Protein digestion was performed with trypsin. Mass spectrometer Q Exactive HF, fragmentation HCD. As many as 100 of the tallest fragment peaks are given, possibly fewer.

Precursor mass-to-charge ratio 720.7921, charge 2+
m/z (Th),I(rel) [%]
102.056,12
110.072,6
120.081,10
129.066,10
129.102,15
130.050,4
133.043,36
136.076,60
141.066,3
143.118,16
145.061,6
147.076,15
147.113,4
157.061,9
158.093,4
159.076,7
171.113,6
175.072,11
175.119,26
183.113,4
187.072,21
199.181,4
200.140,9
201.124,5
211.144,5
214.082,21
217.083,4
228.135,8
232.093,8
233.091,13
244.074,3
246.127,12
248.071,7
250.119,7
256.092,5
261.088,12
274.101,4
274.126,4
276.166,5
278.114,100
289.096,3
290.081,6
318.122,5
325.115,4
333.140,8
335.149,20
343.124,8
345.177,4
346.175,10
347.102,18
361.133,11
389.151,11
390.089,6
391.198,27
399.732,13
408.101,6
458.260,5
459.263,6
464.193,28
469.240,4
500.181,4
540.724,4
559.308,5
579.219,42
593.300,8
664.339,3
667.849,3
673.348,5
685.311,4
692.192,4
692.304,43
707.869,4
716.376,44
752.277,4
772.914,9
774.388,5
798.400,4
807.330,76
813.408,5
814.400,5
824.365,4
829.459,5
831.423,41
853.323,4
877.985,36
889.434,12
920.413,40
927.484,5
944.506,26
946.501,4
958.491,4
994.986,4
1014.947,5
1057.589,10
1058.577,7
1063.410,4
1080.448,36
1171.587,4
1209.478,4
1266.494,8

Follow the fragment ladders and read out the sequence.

For the precursor at m/z 720.7921 in charge state 2+, the neutral mass is 1439.570 Da.

In the y series, reading runs from the C-terminus and begins at water plus a proton (19.018):
y1 175.119: +156.101 = R
y2 335.149: +160.030 = C(+57.02)
y3 464.193: +129.044 = E
y4 579.219: +115.026 = D
y5 692.304: +113.085 = L/I
y6 807.330: +115.026 = D
y7 920.413: +113.083 = L/I
y8 1080.448: +160.035 = C(+57.02)
y9 1209.478: +129.030 = maybe E
y10 1266.494: +57.016 = G
From the last y ion up to MH+: 174.08 = maybe S + S

In the b series, reading runs from the N-terminus and begins at a proton (1.007):
b2 175.072: +174.065 = maybe S + S
b3 232.093: +57.021 = G
b4 361.133: +129.040 = maybe E

From these steps alone: (174.065 Da)G(129.040 Da)C[Carbamidomethyl]LDLDEC[Carbamidomethyl]R. L = Leu or Ile.

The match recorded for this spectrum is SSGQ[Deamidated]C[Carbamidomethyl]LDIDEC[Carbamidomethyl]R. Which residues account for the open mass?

174.065 = SS (calculated 174.064)
129.040 = Q[Deamidated] (calculated 129.043)
Whole peptide: calculated 1439.566 Da, measured 1439.570.

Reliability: confident, 99%
Fragment matches: imm(E) (102.056), imm(C(cam)) (133.043), a2 (147.076), b2-H2O (157.061), y1-NH3 (158.093), b2 (175.072), y1 (175.119), b3-H2O (214.082), b3 (232.093), int. SGQ[Deamidated]-H2O (256.092), int. SGQ[Deamidated] (274.101), y2-NH3 (318.122), a4 (333.140), y2 (335.149), b4-H2O (343.124), int. GQ[Deamidated]C[Carbamidomethyl] (347.102), b4 (361.133), int. C[Carbamidomethyl]LD (389.151), y3 (464.193), y8++ (540.724), y4 (579.219), y5 (692.304), y6 (807.330), y7 (920.413), y8-NH3 (1063.410), y8 (1080.448), y9 (1209.478), y10 (1266.494)